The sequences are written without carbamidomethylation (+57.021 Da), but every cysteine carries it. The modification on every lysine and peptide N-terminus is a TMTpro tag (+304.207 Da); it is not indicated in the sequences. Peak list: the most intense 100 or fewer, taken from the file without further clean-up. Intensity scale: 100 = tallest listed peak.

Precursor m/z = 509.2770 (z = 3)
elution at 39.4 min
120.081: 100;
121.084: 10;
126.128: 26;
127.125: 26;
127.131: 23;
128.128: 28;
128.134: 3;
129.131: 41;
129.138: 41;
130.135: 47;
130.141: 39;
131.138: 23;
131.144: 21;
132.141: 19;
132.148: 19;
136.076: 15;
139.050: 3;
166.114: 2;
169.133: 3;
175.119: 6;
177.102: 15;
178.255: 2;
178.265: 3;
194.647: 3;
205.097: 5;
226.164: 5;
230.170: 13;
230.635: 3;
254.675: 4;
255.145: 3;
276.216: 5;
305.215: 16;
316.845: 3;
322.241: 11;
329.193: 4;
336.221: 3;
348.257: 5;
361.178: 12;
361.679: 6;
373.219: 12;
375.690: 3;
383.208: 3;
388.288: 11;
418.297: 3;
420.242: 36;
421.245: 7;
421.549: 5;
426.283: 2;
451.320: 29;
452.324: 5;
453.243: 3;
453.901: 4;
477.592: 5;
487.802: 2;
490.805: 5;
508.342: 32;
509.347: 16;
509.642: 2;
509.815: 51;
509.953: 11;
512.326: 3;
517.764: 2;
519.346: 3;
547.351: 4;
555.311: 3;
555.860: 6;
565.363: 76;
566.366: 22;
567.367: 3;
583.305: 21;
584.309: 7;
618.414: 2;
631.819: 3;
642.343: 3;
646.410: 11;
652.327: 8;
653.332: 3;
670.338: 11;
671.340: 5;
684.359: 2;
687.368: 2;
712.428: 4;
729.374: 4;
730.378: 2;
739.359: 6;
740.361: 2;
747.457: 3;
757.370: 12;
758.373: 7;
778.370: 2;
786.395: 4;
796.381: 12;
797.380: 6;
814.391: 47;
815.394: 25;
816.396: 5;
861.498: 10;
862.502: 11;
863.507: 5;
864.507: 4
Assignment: DYSSGFGGK (0.99)
Modified residues: only the fixed ones
Elemental formula: C56[13C]14H106N12[15N]4O21
Theoretical neutral mass: 1524.8070 Da
Precursor mass error: +1.5 ppm
Matched intensity: 73%
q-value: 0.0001
Protein match: Src substrate cortactin (Cttn, Q60598)
Protein positions: 153-161
Taxon: Mus musculus
Observed mass: 1524.809 Da
Peak labels: 451.320: y1; 226.164: y1^2+; 254.675: y2^2+; 565.363: y3; 712.428: y4; 420.242: b1; 583.305: b2; 670.338: b3; 757.370: b4; 814.391: b5; 547.351: y3-H2O; 652.327: b3-H2O; 739.359: b4-H2O; 796.381: b5-H2O; 555.311: a2; 642.343: a3; 729.374: a4; 786.395: a5; 177.102: int(GF-CO); 205.097: int(GF); 120.081: immonium F; 136.076: immonium Y; 305.215: whole tag; 126.128: tag reporter; 127.125: tag reporter; 127.131: tag reporter; 128.128: tag reporter; 128.134: tag reporter; 129.131: tag reporter; 129.138: tag reporter; 130.135: tag reporter; 130.141: tag reporter; 131.138: tag reporter; 131.144: tag reporter; 132.141: tag reporter; 132.148: tag reporter; 121.084: immonium F isotope; 421.245: b1 isotope; 452.324: y1 isotope; 566.366: y3 isotope; 567.367: y3 2nd isotope; 584.309: b2 isotope; 653.332: b3-H2O isotope; 671.340: b3 isotope; 730.378: a4 isotope; 740.361: b4-H2O isotope; 758.373: b4 isotope; 797.380: b5-H2O isotope; 815.394: b5 isotope; 816.396: b5 2nd isotope

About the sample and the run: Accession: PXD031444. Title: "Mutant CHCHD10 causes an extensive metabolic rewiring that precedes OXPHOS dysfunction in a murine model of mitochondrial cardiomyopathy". The sample was obtained from Mus musculus. Conditions of this sample: material: heart. Cleaved with trypsin. Note that the data were acquired on Orbitrap Fusion Lumos with HCD fragmentation.